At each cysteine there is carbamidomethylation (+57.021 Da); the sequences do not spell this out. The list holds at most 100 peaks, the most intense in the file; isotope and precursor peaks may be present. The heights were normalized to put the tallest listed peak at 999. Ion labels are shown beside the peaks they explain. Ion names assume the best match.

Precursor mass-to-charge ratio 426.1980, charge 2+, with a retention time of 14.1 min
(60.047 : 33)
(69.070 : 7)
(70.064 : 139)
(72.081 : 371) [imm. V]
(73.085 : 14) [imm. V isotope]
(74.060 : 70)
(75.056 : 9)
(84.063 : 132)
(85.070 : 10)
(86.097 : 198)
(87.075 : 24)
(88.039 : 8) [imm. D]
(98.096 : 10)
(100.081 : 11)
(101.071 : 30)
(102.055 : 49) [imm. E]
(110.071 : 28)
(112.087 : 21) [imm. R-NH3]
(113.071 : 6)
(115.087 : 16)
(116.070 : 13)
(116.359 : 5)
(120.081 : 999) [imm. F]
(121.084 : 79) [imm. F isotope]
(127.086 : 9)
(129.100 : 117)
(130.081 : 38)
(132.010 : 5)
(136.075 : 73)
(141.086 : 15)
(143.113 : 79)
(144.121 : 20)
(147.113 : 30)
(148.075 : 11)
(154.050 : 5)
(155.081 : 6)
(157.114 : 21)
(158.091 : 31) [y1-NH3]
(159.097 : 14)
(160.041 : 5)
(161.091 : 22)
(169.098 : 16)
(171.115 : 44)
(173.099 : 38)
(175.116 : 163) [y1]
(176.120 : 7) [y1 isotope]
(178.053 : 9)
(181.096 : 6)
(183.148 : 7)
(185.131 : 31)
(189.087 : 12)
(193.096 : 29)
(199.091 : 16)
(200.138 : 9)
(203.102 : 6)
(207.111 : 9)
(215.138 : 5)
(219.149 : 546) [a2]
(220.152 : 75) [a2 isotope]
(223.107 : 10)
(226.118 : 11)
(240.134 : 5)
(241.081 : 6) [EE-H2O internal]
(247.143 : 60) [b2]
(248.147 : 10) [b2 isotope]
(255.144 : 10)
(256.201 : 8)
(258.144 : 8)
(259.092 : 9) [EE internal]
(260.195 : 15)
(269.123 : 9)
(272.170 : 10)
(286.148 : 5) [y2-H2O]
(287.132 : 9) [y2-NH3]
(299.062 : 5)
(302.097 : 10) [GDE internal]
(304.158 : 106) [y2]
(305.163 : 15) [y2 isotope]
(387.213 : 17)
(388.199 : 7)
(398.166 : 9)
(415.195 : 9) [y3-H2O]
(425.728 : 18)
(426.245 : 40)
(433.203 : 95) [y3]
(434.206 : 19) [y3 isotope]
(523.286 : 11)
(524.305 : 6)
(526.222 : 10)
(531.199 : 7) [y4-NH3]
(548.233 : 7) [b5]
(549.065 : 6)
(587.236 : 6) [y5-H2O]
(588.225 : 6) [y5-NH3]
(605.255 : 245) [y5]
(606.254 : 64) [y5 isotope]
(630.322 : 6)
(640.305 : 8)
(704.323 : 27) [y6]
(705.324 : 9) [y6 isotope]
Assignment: FVGDEER [good]
Chemical formula: C36H54N10O14; Calculated monoisotopic mass: 850.3821 Da; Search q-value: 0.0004; From protein: EPM2A-interacting protein 1 (Epm2aip1, Q8VEH5); Measured neutral mass: 850.381 Da; Stretches of unproven order: G3-D4

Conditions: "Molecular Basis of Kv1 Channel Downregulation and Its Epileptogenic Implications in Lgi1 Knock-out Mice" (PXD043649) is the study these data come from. The sample was taken from Mus musculus. Experimental condition: extract: anti-Kv1.2 immunoprecipitate (CHAPS-solubilised). Digestion protease: trypsin. The measurements were made on Q Exactive.